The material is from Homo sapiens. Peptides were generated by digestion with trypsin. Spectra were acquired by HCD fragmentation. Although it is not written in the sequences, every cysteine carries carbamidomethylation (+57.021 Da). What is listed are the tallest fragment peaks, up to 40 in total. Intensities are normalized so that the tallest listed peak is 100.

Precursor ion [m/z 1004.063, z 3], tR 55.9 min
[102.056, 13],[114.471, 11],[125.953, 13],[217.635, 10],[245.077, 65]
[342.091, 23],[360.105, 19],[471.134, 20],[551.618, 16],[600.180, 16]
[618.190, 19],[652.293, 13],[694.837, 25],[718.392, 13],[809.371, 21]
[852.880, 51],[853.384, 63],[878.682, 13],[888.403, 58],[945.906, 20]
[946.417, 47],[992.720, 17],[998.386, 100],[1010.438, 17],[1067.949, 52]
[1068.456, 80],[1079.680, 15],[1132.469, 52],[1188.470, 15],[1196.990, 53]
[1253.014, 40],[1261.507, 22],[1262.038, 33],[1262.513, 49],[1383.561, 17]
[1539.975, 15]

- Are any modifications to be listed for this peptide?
  The answer is no.

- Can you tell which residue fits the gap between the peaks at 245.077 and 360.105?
  The gap comes to 115.028. The residue that fits is aspartate (D), residue mass 115.027.

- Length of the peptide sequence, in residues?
  Number of residues: 25.

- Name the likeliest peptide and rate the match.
  EDDEEEEDEDASGGDQDQEERRWNK (prob. 0.99)

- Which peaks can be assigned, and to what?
  * 102.056 = a1
* 245.077 = b2
* 342.091 = b3-H2O
* 360.105 = b3
* 471.134 = b4-H2O
* 600.180 = b5-H2O
* 618.190 = b5
* 694.837 = y10++
* 809.371 = y13++
* 852.880 = y14++
* 853.384 = y14++ iso1
* 888.403 = y15++
* 945.906 = y16++
* 998.386 = p-NH3+++
* 1010.438 = y17++
* 1067.949 = y18++
* 1068.456 = y18++ iso1
* 1132.469 = y19++
* 1188.470 = y20-NH3++
* 1196.990 = y20++
* 1253.014 = y21-NH3++
* 1261.507 = y21++
* 1383.561 = y23++

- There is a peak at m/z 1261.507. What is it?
  The peak at m/z 1261.507 is the ion y21++, which here means the last 21 residues (EEEDEDASGGDQDQEERRWNK), charge 2+.

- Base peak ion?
  For m/z 998.386, the assignment is p-NH3+++: the whole peptide after loss of ammonia.

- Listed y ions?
  y10, y13, y14, y15, y16, y17, y18, y19, y20, y21 and y23.